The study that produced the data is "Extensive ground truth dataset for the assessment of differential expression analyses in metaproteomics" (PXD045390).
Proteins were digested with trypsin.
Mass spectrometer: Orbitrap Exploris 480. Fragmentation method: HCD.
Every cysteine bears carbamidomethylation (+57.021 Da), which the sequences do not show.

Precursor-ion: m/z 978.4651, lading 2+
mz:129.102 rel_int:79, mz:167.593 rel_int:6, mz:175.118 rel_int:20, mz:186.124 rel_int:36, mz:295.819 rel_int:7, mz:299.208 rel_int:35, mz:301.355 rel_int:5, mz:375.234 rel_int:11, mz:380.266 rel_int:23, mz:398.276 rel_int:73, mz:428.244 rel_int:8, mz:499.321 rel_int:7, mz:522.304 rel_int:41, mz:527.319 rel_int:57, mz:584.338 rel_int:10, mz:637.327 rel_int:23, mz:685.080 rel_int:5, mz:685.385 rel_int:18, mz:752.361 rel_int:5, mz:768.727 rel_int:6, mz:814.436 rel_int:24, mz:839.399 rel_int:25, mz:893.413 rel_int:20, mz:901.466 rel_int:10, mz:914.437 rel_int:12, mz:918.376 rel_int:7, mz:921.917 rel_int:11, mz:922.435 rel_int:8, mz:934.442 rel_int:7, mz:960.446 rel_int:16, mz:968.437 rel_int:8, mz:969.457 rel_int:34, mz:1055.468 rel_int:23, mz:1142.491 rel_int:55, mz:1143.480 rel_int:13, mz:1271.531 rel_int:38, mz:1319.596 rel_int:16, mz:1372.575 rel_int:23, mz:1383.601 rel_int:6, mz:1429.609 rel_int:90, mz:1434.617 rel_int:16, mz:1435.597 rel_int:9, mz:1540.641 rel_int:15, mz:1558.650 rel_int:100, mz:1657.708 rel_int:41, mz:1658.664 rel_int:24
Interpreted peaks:
1558.650  y14
1429.609  y13
398.276  b4
527.319  b5
1142.491  y10
522.304  y4
1657.708  y15
1271.531  y11
186.124  internal-GK
299.208  b3
969.457  precursor-H2O^2+
839.399  y7
814.436  b8
1055.468  y9
637.327  y5
380.266  b4-H2O
1372.575  y12
175.118  y1
893.413  y16^2+
685.385  b7
1319.596  b13
1434.617  b14
1540.641  y14-H2O
375.234  y3
921.917  y17^2+
584.338  b6
901.466  b9
968.437  y8
499.321  a5
752.361  y6
ID: LGKVEGTESSESDDFSLR
ID confidence: very high, 99%
Formula: C81H130N22O34
Monoisotopic mass: 1954.9120 Da
Error: +1.9 ppm
Matched intensity: 81%
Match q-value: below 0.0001
Neutral mass: 1954.916 Da
Residues whose order the peaks leave open: S16-L17